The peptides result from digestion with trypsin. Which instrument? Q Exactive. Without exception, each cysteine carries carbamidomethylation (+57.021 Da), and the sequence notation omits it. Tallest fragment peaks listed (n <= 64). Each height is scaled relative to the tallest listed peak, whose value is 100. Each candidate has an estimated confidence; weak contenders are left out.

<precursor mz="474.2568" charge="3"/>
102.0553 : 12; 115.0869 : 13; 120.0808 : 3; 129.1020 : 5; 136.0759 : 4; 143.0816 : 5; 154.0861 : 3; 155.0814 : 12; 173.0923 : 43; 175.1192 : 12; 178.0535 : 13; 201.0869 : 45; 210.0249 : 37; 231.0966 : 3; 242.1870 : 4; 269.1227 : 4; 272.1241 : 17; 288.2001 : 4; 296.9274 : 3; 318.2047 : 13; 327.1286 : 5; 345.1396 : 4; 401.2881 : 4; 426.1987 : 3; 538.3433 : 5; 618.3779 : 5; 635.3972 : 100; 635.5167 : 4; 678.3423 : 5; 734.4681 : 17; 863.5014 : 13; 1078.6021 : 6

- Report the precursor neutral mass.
  Mass (neutral) 1419.749 Da, computed as (m/z − 1.00728) × 3.

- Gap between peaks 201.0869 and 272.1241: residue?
  With a residue mass of 71.0371, alanine (A) matches the gap of 71.0372.

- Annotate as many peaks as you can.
  175.12: y1 +R
288.20: y2 +L
401.29: y3 +L
538.34: y4 +H
635.40: y5 +P
318.20: y5²⁺
734.47: y6 +V
863.50: y7 +E
1078.60: y10 +GGT
201.09: b2 +AE
272.12: b3 +A
618.38: y5-NH3
173.09: a2
115.09: AA-CO internal
143.08: AA internal
231.10: TE internal
345.14: GGTE internal
102.06: immonium E

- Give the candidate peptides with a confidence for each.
  AEAAGGTEVPHLLR, 99%

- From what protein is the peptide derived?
  6-deoxyerythronolide-B synthase (RAM_03175, A0A9R0NRA2), residues 3287 to 3300.

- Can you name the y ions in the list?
  y1, y2, y3, y4, y5, y6, y7 and y10.